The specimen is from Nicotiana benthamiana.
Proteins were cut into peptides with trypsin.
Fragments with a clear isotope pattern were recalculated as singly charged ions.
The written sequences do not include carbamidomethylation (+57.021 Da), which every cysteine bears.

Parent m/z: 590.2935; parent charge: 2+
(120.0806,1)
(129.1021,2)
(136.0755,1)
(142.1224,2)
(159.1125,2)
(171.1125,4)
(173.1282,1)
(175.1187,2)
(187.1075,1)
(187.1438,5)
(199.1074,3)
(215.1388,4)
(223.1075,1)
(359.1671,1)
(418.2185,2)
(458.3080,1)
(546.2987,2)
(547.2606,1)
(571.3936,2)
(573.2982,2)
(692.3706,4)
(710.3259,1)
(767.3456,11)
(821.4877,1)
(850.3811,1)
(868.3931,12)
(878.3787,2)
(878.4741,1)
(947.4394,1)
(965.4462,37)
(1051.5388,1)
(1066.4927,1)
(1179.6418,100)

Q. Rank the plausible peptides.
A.
  LTPTGYEWGR, very strong, 99%

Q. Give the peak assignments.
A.
  136.08 imm(Y)
  175.12 y1
  187.14 a2
  215.14 b2
  418.22 y3
  547.26 y4
  710.33 y5
  767.35 y6
  850.38 y7-H2O
  868.39 y7
  947.44 y8-H2O
  965.45 y8
  1066.49 y9